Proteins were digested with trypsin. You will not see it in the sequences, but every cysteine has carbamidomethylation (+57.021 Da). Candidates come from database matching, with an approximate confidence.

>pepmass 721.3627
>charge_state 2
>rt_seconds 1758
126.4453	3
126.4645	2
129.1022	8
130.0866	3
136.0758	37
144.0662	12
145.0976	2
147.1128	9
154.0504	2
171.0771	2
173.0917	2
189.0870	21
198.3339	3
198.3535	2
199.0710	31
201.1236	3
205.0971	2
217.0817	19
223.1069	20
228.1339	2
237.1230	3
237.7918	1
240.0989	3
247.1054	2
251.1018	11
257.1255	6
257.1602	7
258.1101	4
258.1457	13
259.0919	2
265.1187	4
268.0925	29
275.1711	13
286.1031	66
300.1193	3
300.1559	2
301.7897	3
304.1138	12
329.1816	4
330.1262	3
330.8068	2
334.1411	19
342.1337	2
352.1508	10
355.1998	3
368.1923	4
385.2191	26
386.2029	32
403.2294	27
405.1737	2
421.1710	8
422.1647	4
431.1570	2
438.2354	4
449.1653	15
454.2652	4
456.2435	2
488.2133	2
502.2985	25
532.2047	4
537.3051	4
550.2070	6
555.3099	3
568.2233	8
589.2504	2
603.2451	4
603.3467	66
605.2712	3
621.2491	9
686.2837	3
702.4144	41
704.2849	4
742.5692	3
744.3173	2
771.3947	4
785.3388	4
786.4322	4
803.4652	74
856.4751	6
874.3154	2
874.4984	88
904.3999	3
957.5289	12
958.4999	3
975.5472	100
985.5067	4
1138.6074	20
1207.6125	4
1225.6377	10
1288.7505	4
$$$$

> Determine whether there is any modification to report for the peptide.
No.

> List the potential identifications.
DTSYTATVTVQQK (very strong)

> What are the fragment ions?
- 975.5472: y(9)
- 874.4984: y(8)
- 803.4652: y(7)
- 286.1031: b(3)-H2O
- 603.3467: y(5)
- 702.4144: y(6)
- 136.0758: imm Y
- 386.2029: y(3)-NH3
- 199.0710: b(2)-H2O
- 403.2294: y(3)
- 385.2191: y(3)-H2O
- 502.2985: y(4)
- 189.0870: a(2)
- 223.1069: SY-CO internal
- 1138.6074: y(10)
- 217.0817: b(2)
- 334.1411: TSY-H2O internal
- 449.1653: b(4)-H2O
- 275.1711: y(2)
- 258.1457: y(2)-NH3
- 957.5289: y(9)-H2O
- 304.1138: b(3)
- 251.1018: SY internal
- 1225.6377: y(11)
- 352.1508: TSY internal
- 147.1128: y(1)
- 621.2491: b(6)-H2O
- 129.1022: y(1)-H2O
- 568.2233: b(5)
- 257.1602: y(2)-H2O
- 257.1255: QQ internal
- 786.4322: y(7)-NH3
- 265.1187: YT internal
- 329.1816: TVQ internal
- 201.1236: TV internal
- 130.0866: y(1)-NH3
- 237.1230: YT-CO internal
- 228.1339: VQ internal
- 247.1054: YT-H2O internal
- 145.0976: TA-CO internal
- 173.0917: TA internal